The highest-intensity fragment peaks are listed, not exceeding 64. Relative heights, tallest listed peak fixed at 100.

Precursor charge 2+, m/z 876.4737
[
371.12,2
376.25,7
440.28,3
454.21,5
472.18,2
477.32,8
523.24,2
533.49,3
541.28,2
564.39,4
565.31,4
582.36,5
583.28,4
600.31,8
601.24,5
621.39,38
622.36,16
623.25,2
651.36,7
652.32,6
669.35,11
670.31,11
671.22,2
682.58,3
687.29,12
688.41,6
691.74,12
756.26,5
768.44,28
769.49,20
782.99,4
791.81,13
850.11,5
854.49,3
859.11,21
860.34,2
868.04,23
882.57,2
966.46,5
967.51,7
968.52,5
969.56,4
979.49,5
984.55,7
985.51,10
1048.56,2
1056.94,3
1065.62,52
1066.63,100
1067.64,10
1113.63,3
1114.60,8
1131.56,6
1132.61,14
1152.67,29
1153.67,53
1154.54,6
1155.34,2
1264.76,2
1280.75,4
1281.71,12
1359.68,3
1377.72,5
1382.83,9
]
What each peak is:
y1: 376.25
y2: 477.32
y3: 564.39
y4: 621.39
y5: 768.44
y8: 1065.62
y8++: 533.49
y9: 1152.67
y10: 1280.75
y11++: 691.74
y13++: 791.81
b4: 371.12
b5: 472.18
b6: 600.31
b7: 687.29
b10: 984.55
b11: 1131.56
y8-NH3: 1048.56
b5-H2O: 454.21
b6-H2O: 582.36
b7-H2O: 669.35
b9-NH3: 854.49
b10-H2O: 966.46
b10-NH3: 967.51
b11-H2O: 1113.63
b11-NH3: 1114.60
b14-NH3: 1359.68
y4 isotope: 622.36
b7 isotope: 688.41
Best hit: VAAETQSPSLFGSTK(tmt), probability 0.99
PTMs: a TMT 6/10/11-plex tag on K15
Molecular formula: C74[13C]4H127N18[15N]O26
Bond coverage: 10 of 14
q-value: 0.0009
From protein: Nuclear pore complex protein Nup50 (NUP50, Q9UKX7)
Position in protein: 215-229
Organism: Homo sapiens

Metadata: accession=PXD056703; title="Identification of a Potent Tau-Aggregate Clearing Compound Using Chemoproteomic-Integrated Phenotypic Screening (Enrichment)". The material is from Homo sapiens. The sample: strain: SH-SY5Y; material: cell lysate; extract: streptavidin enrichment of probe-labelled proteins. Digestion: trypsin. Precursors were fragmented using CID; instrument: Orbitrap Fusion Lumos. Fragment m/z values are accurate only to about 0.5.